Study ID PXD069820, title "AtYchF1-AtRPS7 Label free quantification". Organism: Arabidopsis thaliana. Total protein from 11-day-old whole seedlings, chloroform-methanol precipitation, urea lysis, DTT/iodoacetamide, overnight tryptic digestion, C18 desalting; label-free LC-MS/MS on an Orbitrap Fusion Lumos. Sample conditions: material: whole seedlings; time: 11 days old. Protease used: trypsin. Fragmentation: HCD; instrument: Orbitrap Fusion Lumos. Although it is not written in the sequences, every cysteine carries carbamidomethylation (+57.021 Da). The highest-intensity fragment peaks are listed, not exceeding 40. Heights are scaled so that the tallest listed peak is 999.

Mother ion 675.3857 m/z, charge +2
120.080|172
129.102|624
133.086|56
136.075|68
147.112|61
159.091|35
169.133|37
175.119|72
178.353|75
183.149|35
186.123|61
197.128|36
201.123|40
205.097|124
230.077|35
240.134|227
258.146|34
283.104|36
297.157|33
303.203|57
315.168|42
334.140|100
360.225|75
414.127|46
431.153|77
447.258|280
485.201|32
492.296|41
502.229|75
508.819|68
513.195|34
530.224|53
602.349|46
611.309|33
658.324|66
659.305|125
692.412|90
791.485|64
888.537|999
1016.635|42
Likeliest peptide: FGEKPVTVFGIR
P(correct): 99%
Modified residues: none; Elemental formula: C64H100N16O16; Monoisotopic mass: 1348.7503 Da; Share of listed intensity explained: 52%; Bonds covered: 7 of 11; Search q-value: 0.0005; Termini: one end was not made by the enzyme
Fragment ions:
175.119: y1
492.296: y4
692.412: y6
791.485: y7
888.537: y8
1016.635: y9
508.819: y9^2
205.097: b2
334.140: b3
169.133: int. PV-CO
197.128: int. PV
201.123: int. VT
240.134: int. EK-H2O
258.146: int. EK
297.157: int. GEK-H2O
315.168: int. GEK
120.080: immonium F